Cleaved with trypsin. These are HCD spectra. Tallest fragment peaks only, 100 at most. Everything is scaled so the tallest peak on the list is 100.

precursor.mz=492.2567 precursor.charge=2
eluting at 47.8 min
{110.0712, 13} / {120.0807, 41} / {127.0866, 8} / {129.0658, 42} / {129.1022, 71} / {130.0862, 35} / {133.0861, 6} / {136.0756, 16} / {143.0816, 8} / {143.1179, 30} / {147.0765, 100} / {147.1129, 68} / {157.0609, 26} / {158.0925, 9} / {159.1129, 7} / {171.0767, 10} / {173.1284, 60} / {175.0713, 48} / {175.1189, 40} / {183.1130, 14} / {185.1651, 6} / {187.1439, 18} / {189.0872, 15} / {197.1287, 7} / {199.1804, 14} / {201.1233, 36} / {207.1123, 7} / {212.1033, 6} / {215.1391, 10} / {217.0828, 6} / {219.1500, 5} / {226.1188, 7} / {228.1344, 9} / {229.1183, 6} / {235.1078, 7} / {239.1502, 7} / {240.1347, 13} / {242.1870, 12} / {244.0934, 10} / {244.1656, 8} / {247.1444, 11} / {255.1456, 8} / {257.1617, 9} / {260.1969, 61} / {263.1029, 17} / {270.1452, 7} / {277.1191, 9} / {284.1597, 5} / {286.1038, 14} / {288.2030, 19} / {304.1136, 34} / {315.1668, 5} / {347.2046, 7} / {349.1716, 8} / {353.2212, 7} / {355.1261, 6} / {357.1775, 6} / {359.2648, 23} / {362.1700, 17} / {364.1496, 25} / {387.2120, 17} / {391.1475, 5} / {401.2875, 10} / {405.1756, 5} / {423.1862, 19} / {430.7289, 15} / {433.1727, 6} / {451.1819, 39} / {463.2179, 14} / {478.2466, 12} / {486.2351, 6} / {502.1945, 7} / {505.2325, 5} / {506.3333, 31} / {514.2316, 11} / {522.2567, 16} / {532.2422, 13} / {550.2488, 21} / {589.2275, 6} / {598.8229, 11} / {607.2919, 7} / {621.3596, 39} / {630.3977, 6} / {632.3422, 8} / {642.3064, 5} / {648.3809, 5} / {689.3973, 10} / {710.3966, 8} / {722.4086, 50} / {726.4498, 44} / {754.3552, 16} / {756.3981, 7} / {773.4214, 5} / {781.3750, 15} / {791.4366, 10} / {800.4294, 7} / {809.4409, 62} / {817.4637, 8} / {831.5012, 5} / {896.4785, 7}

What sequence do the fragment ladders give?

Precursor record: m/z 492.2567 | charge 2+ | neutral mass 982.499 Da.

The y series goes from the C-terminus, and its starting value is water plus a proton (19.018):
y1 147.1129: +128.0951 = K
y2 260.1969: +113.0840 = L/I
y3 359.2648: +99.0679 = V
y4 506.3333: +147.0685 = F
y5 621.3596: +115.0263 = D
y6 722.4086: +101.0490 = T
y7 809.4409: +87.0323 = S
y8 896.4785: +87.0376 = S
From the last y ion to the whole peptide (MH+): 87.03 = S

The matched peptide reads SSSTDFVLK and has a calculated mass of 982.497 Da. Caveat: nothing in these steps tells L from I.

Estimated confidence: near certain, 99%
Interpreted peaks:
  147.0765 a2
  129.1022 y1-18
  147.1129 y1
  809.4409 y7
  260.1969 y2
  722.4086 y6
  175.0713 b2
  120.0807 Imm-F
  621.3596 y5
  451.1819 STDF internal
  130.0862 y1-17
  304.1136 STD internal
  506.3333 y4
  157.0609 b2-18
  364.1496 TDF internal
  359.2648 y3
  362.1700 DFV internal
  463.2179 TDFV internal
  286.1038 STD-18 internal
  242.1870 y2-18
  244.0934 b3-18
  791.4366 y7-18
  896.4785 y8
  391.1475 SSTD internal